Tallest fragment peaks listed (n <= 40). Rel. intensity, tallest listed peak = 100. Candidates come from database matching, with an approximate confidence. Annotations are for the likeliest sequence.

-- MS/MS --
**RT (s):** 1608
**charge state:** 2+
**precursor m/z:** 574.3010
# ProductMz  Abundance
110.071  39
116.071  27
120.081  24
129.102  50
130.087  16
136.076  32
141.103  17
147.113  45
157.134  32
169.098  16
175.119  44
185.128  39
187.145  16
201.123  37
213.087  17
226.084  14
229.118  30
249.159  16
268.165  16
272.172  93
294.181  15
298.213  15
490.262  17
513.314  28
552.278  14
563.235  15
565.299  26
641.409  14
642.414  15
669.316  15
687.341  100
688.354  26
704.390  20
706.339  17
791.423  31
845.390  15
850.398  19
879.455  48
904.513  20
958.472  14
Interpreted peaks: 175.119 is y1; 490.262 is y4; 704.390 is y6; 791.423 is y7; 904.513 is y8; 226.084 is b2-H2O; 565.299 is p-H2O 2+
Candidate: QDLSTLDVTR
Estimated confidence: confident
Next best: none found
Precursor error: -0.5 ppm; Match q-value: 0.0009; Protein match: protein-synthesizing GTPase (LOC132344468, A0ABI0P4Y3); Precursor neutral mass: 1146.587 Da

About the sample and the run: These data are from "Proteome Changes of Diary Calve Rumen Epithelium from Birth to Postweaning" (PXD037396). The material is from Bos taurus. Recorded for this sample: strain: Holstein; material: rumen epithelium. Peptides were generated by digestion with trypsin. The spectra come from Q Exactive HF, and fragmentation was by HCD.